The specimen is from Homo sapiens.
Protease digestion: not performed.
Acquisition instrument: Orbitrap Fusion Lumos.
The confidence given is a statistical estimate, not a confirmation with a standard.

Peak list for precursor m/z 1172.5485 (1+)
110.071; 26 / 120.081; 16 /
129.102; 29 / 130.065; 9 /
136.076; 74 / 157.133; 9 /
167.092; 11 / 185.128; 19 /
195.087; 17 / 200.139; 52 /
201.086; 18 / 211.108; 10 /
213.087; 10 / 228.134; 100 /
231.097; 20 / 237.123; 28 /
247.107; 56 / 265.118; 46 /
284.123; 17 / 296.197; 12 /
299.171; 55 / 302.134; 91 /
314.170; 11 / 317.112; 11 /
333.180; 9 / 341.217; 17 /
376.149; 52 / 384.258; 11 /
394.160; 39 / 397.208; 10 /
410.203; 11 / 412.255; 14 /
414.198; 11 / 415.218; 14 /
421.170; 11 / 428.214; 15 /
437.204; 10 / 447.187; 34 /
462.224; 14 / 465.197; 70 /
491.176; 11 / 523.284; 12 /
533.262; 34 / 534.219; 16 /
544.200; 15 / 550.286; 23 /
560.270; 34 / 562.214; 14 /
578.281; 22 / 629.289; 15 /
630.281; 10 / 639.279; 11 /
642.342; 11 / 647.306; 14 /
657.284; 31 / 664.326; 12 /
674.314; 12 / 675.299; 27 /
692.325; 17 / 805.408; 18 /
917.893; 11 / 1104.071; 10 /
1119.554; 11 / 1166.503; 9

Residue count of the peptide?
Length: 10 residues.

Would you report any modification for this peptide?
The answer is no.

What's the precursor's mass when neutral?
1171.541 Da, found by subtracting 1.00728 from the m/z and multiplying the difference by 1.

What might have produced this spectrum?
YTEALNIADY
Confidence: 99%

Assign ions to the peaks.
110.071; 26 [unknown] / 120.081; 16 [unknown] /
129.102; 29 [unknown] / 130.065; 9 [unknown] /
136.076; 74 [imm(Y)] / 157.133; 9 [unknown] /
167.092; 11 [unknown] / 185.128; 19 [unknown] /
195.087; 17 [unknown] / 200.139; 52 [unknown] /
201.086; 18 [unknown] / 211.108; 10 [unknown] /
213.087; 10 [unknown] / 228.134; 100 [unknown] /
231.097; 20 [unknown] / 237.123; 28 [a2] /
247.107; 56 [unknown] / 265.118; 46 [b2] /
284.123; 17 [int(TEA-H2O)] / 296.197; 12 [unknown] /
299.171; 55 [int(ALN)] / 302.134; 91 [int(TEA)] /
314.170; 11 [int(EAL)] / 317.112; 11 [unknown] /
333.180; 9 [unknown] / 341.217; 17 [int(LNI)] /
376.149; 52 [unknown] / 384.258; 11 [unknown] /
394.160; 39 [b3] / 397.208; 10 [unknown] /
410.203; 11 [unknown] / 412.255; 14 [int(ALNI)] /
414.198; 11 [int(NIAD)] / 415.218; 14 [int(TEAL)] /
421.170; 11 [unknown] / 428.214; 15 [int(EALN)] /
437.204; 10 [a4] / 447.187; 34 [unknown] /
462.224; 14 [unknown] / 465.197; 70 [b4] /
491.176; 11 [unknown] / 523.284; 12 [unknown] /
533.262; 34 [unknown] / 534.219; 16 [unknown] /
544.200; 15 [unknown] / 550.286; 23 [a5] /
560.270; 34 [b5-H2O] / 562.214; 14 [unknown] /
578.281; 22 [b5] / 629.289; 15 [unknown] /
630.281; 10 [unknown] / 639.279; 11 [unknown] /
642.342; 11 [unknown] / 647.306; 14 [unknown] /
657.284; 31 [unknown] / 664.326; 12 [a6] /
674.314; 12 [b6-H2O] / 675.299; 27 [b6-NH3] /
692.325; 17 [b6] / 805.408; 18 [b7] /
917.893; 11 [unknown] / 1104.071; 10 [unknown] /
1119.554; 11 [unknown] / 1166.503; 9 [unknown]